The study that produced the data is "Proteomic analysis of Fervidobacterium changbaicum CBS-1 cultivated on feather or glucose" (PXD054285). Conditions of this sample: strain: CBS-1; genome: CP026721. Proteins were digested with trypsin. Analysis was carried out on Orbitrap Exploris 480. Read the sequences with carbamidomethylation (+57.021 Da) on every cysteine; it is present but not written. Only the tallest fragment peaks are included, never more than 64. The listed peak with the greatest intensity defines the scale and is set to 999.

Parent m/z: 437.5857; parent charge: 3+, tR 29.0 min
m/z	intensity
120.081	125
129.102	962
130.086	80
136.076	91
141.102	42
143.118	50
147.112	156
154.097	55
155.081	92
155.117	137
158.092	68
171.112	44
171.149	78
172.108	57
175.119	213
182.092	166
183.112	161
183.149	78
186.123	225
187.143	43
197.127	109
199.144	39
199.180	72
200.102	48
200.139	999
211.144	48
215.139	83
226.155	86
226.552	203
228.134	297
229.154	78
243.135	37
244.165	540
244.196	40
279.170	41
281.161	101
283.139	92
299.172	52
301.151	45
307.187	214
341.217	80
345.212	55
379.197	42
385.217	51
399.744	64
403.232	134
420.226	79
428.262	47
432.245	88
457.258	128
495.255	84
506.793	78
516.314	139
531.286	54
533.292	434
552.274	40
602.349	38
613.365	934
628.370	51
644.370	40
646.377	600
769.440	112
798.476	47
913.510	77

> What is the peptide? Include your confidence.
QAVVDGKPLVER, probability 0.99

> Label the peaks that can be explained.
* 175.12 = y1
* 403.23 = y3
* 516.31 = y4
* 613.37 = y5
* 307.19 = y5²⁺
* 798.48 = y7
* 399.74 = y7²⁺
* 913.51 = y8
* 457.26 = y8²⁺
* 506.79 = y9²⁺
* 200.10 = b2
* 299.17 = b3
* 158.09 = y1-NH3
* 385.22 = y3-H2O
* 182.09 = b2-H2O
* 281.16 = b3-H2O
* 495.26 = b5-H2O
* 552.27 = b6-H2O
* 172.11 = a2
* 301.15 = int(DGK)
Further peaks fit a co-eluting peptide: NLITSTPK/2 at m/z 437.26, with y1 147.11, b2 228.13, y2 244.17, b3 341.22, y3 345.21, y4 432.25, y5 533.29, y6 646.38